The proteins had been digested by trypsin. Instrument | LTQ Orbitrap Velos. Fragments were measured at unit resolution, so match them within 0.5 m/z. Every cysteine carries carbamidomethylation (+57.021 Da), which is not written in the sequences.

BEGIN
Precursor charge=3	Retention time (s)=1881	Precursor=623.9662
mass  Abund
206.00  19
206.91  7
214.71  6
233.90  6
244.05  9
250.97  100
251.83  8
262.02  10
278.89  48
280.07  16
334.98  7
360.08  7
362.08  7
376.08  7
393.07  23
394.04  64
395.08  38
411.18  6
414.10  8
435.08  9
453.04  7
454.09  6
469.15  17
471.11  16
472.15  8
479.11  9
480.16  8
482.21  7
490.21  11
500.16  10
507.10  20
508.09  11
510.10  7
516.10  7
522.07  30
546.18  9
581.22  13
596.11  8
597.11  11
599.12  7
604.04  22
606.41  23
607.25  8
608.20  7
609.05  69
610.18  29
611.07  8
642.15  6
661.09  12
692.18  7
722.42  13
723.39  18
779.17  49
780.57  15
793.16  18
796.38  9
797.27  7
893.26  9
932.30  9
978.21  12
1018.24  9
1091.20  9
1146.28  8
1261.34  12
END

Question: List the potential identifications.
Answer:
#1 MFDLNGDGKLGLSEMSR: 99%

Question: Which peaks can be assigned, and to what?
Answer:
244.05: y2-H2O
250.97: a2
262.02: y2
278.89: b2
393.07: y3
394.04: b3
479.11: a4
507.10: b4
522.07: y4
546.18: b10^2
597.11: y11^2
604.04: b5-NH3
609.05: y5
610.18: y5+i
661.09: b6-NH3
722.42: y6
779.17: y7
793.16: b7
978.21: b9
1091.20: b10
1261.34: b12

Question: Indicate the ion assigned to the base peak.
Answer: The peak at m/z 250.97 is a2: the first 2 residues (MF), charge 1+, minus CO.